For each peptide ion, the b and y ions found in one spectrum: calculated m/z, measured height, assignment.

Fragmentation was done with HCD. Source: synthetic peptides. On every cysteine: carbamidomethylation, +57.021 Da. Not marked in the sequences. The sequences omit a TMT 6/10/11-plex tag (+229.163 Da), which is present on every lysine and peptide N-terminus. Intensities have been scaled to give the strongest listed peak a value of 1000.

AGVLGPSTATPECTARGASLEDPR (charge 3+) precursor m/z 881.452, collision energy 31
ion 175.1190: 30 <y1>; ion 272.1717: 770 <y2>; ion 301.2073: 10 <b1>; ion 457.2972: 30 <b3>; ion 570.3813: 40 <b4>; ion 627.4027: 30 <b5>; ion 1036.9869: 10 <y20^2+>; ion 1084.6200: 20 <b10>;
ion 1128.5782: 20 <b21^2+>; ion 1186.0917: 1000 <b22^2+>

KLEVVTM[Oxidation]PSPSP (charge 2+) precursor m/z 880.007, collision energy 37
ion 116.0706: 337 <y1>; ion 203.1026: 337 <y2>; ion 300.1554: 764 <y3>; ion 387.1874: 101 <y4>; ion 484.2402: 157 <y5>; ion 564.8733: 1000 <b6^2+>; ion 587.4281: 281 <b1>; ion 638.3910: 483 <b7^2+>;
ion 686.9174: 11 <b8^2+>; ion 700.5121: 124 <b2>; ion 730.4333: 101 <b9^2+>; ion 829.5547: 438 <b3>; ion 928.6232: 427 <b4>; ion 1027.6915: 461 <b5>; ion 1128.7393: 371 <b6>; ion 1275.7747: 112 <b7>;
ion 1459.8595: 22 <b9>

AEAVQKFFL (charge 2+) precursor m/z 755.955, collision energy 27
ion 301.2073: 170 <b1>; ion 430.2499: 220 <b2>; ion 501.2870: 140 <b3>; ion 543.3396: 340 <b6^2+>; ion 600.3555: 150 <b4>; ion 616.8738: 650 <b7^2+>; ion 690.4080: 1000 <b8^2+>; ion 728.4140: 100 <b5>;
ion 783.4966: 110 <y4>; ion 911.5552: 120 <y5>; ion 1010.6236: 60 <y6>; ion 1081.6608: 120 <y7>; ion 1210.7034: 80 <y8>